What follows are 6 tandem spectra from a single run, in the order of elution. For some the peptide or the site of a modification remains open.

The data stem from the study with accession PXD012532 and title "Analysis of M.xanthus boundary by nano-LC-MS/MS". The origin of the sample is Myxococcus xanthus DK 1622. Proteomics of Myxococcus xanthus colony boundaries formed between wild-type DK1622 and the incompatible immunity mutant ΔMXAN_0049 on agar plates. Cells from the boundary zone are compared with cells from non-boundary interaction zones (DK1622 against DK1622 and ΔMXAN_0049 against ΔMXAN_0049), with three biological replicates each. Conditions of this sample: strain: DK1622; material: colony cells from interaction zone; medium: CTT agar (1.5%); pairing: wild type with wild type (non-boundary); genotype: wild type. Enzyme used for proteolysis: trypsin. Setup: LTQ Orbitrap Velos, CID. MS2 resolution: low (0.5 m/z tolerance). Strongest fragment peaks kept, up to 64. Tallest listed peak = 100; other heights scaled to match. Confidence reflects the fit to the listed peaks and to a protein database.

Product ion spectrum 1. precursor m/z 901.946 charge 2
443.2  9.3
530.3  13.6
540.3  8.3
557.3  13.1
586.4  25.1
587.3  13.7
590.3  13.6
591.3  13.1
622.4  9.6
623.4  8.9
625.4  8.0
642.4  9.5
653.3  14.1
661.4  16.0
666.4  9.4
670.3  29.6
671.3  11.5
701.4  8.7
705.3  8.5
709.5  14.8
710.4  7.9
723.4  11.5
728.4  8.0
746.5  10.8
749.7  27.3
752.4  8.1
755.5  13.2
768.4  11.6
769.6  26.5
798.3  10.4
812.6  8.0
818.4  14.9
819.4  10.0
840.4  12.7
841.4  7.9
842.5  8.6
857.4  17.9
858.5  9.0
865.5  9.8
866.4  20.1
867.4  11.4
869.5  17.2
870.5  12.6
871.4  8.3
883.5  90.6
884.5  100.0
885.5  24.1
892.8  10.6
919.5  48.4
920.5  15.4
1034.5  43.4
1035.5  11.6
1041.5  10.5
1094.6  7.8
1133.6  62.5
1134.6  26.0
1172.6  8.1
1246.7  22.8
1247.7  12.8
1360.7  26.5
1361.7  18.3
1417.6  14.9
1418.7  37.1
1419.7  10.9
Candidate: FSAHNIVDTGNEELTR
Probability correct: 90%
Competing matches: nothing close
Matched peaks:
* 884.5 = b8
* 1133.6 = y10
* 919.5 = y8
* 1034.5 = y9
* 670.3 = b6
* 1360.7 = y12
* 769.6 = b7
* 1134.6 = y10 isotope
* 885.5 = b8 isotope
* 1246.7 = y11
* 866.4 = b8-H2O
* 1361.7 = y12 isotope
* 920.5 = y8 isotope
* 818.4 = y7
* 653.3 = b6-NH3
* 557.3 = b5
* 1247.7 = y11 isotope
* 1035.5 = y9 isotope
* 671.3 = b6 isotope
* 867.4 = b8-H2O isotope
* 892.8 = p-H2O++
* 819.4 = y7 isotope
* 642.4 = a6
* 443.2 = b4
* 540.3 = b5-NH3
* 752.4 = b7-NH3

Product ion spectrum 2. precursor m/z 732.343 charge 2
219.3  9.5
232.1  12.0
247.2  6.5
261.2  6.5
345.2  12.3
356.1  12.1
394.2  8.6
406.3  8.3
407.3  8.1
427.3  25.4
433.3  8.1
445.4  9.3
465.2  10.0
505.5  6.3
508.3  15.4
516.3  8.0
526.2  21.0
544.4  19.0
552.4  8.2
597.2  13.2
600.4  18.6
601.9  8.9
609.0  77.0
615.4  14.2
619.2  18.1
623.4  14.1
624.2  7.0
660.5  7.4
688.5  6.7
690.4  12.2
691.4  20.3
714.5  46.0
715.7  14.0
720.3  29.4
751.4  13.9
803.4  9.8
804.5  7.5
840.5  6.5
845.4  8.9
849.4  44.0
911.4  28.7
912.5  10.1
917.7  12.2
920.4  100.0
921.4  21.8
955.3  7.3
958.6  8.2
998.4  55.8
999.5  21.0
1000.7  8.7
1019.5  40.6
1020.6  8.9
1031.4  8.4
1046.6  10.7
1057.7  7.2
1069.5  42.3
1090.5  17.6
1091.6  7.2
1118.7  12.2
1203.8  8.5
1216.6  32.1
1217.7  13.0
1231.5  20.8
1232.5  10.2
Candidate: EMLAVAETWDNGK
Probability correct: 99%
Competing matches: nothing close
Matched peaks:
* 920.4 = y8
* 849.4 = y7
* 1019.5 = y9
* 720.3 = y6
* 921.4 = y8 isotope
* 526.2 = b5-H2O
* 544.4 = b5
* 619.2 = y5
* 1090.5 = y10
* 615.4 = b6
* 356.1 = b3-H2O
* 445.4 = b4
* 845.4 = b8
* 1020.6 = y9 isotope
* 1031.4 = b9
* 433.3 = y4
* 516.3 = a5
* 1091.6 = y10 isotope
* 261.2 = b2

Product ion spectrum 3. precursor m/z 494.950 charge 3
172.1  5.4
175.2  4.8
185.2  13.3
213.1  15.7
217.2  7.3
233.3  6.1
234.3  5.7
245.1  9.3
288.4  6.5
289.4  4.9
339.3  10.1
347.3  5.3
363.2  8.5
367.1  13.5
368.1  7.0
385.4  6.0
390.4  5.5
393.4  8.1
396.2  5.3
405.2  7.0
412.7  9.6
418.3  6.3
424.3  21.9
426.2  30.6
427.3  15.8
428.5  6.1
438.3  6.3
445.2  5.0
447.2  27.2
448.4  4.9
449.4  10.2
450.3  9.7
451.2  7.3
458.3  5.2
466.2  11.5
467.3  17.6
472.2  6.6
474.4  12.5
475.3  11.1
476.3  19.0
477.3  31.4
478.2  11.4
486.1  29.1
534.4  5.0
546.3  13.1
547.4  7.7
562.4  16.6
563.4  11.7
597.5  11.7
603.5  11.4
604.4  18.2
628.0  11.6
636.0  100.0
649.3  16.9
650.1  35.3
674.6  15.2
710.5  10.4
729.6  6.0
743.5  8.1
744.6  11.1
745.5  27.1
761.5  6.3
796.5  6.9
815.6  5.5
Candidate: LVPGMVLVQVGDQK
Probability correct: 98%
Competing matches: nothing close
Matched peaks:
* 636.0 = y12++
* 447.2 = y4
* 213.1 = b2
* 367.1 = b4
* 185.2 = a2
* 546.3 = y5
* 597.5 = b6
* 710.5 = b7
* 339.3 = a4
* 390.4 = y3
* 448.4 = y4 isotope

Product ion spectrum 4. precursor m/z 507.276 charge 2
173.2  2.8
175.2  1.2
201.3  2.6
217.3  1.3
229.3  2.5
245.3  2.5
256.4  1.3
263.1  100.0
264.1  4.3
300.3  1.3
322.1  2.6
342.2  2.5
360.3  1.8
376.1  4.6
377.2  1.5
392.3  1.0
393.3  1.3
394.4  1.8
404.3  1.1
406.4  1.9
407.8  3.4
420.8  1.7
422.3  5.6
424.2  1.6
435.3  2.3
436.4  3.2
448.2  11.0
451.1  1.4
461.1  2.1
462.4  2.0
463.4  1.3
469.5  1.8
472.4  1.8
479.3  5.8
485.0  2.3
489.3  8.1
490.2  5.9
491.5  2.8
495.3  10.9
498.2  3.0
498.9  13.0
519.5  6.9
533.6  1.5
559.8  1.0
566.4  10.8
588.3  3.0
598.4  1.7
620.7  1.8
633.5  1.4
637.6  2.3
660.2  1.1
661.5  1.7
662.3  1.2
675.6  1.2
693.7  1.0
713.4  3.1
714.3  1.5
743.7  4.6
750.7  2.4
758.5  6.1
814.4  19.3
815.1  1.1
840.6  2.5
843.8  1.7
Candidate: AALPAAAALGGM
Probability correct: 99%
Competing matches: nothing close
Matched peaks:
* 448.2 = y5
* 495.3 = b6
* 566.4 = b7
* 758.5 = y9

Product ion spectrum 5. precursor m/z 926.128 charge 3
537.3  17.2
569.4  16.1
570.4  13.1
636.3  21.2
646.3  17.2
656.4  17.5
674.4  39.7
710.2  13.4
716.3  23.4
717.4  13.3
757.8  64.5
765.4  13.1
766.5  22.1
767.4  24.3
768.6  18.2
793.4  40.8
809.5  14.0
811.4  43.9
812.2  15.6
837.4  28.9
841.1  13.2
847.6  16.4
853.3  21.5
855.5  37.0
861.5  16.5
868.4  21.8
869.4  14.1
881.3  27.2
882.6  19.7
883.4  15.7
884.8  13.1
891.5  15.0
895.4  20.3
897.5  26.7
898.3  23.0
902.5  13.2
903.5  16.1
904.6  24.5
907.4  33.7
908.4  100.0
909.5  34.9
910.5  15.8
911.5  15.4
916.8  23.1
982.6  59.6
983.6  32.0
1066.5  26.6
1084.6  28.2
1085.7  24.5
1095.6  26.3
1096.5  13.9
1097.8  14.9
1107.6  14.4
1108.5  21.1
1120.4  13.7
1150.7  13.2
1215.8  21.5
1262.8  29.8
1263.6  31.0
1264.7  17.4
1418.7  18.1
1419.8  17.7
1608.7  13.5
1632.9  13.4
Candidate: AFQESTFVR(cit)PVPASYINTMVSESSK
Probability correct: 45%
Competing matches: AFQESTFVRPVPASYINTMVSESSK via the M+1 peak - 35%; AFQESTFVRPVPASYIN(deam)TMVSESSK - 15%
Matched peaks for the first candidate:
* 757.8 = y14++
* 982.6 = y9
* 811.4 = b7
* 793.4 = b7-H2O
* 855.5 = y16++
* 1263.6 = b11
* 1095.6 = y10
* 767.4 = y7
* 716.3 = b13++
* 868.4 = y8
* 1215.8 = y22++
* 636.3 = y6 or a6
* 1264.7 = b11 isotope
* 646.3 = b6-H2O
* 537.3 = y5
* 812.2 = b7 isotope
* 1107.6 = y20++
* 869.4 = y8 isotope
* 1096.5 = y10 isotope
* 1120.4 = b20++

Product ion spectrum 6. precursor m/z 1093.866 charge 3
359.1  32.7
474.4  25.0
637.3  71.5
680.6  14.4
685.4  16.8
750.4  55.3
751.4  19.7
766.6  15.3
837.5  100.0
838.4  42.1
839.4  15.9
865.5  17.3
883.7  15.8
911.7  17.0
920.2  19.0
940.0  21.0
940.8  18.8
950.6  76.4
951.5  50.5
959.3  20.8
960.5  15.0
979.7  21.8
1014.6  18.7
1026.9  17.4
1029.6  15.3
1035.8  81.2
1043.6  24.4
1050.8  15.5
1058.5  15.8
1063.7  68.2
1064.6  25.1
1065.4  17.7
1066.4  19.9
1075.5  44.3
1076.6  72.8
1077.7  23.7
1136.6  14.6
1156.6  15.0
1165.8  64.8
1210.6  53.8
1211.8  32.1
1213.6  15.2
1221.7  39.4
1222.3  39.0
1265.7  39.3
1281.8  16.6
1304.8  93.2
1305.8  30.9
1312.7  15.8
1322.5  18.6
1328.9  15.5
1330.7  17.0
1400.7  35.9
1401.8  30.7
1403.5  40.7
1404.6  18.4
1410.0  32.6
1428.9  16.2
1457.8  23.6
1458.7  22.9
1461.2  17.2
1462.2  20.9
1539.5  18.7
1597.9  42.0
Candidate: IEGN(deam)PDHPVNQGAAGPWEQAFLLSLYDPSR
Probability correct: 35%
Competing matches: IEGNPDHPVN(deam)QGAAGPWEQAFLLSLYDPSR - 20%; IEGNPDHPVNQ(deam)GAAGPWEQAFLLSLYDPSR - 20%
Matched peaks for the first candidate:
* 837.5 = y7
* 1035.8 = b20++
* 950.6 = y8
* 637.3 = y5
* 1063.7 = y9
* 1165.8 = b22++
* 750.4 = y6
* 1210.6 = y10
* 951.5 = y8 isotope
* 838.4 = y7 isotope
* 1265.7 = b24++
* 1222.3 = b23++
* 359.1 = y3
* 1410.0 = y12
* 1211.8 = y10 isotope
* 1064.6 = y9 isotope
* 474.4 = y4
* 940.0 = y16++
* 751.4 = y6 isotope
* 1322.5 = b25++
* 1461.2 = b27++
* 911.7 = y15++
* 1330.7 = b13
* 1281.8 = y11
* 1312.7 = b13-H2O
* 1156.6 = b22-H2O++